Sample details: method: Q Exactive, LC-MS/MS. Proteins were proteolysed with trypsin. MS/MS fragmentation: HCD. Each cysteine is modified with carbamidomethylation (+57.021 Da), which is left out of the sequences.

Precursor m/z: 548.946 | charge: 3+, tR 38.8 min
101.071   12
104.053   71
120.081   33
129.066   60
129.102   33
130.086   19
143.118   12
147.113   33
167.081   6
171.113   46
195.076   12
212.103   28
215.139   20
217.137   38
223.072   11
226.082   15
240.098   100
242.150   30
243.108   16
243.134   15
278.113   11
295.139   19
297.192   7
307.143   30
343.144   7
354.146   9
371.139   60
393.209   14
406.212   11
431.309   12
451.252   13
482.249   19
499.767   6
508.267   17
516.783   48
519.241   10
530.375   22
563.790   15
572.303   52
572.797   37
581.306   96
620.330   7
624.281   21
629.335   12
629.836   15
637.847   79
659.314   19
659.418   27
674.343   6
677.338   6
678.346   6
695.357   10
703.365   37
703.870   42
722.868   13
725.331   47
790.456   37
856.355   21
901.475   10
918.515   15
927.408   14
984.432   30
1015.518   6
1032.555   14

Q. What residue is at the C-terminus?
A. Lysine, written K.

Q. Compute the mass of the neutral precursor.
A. 1643.816 Da. Working: subtract the proton mass 1.00728 from the m/z, then multiply by 3.

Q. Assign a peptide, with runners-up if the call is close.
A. (pyro)-QQMLENQMEVRKK
P(correct): 0.99
Could also be: nothing close

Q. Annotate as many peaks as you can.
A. 240.10 b2, 581.31 y9²⁺, 637.85 y10²⁺, 104.05 imm(M), 371.14 b3, 572.30 y9-H2O²⁺, 516.78 y8²⁺, 703.87 y11²⁺ isotope, 572.80 y9-NH3²⁺, 790.46 y6, 703.37 y11²⁺, 129.10 y1-H2O, 147.11 y1, 212.10 a2, 659.42 y5, 530.38 y4, 215.14 LE-CO internal, 130.09 y1-NH3, 508.27 y8-NH3²⁺, 243.11 NQ internal, 918.52 y7, 629.84 y10-NH3²⁺ isotope, 243.13 LE internal, 1032.56 y8, 451.25 y7-NH3²⁺, 101.07 imm(Q), 629.34 y10-NH3²⁺, 431.31 y3, 223.07 b2-NH3, 343.14 a3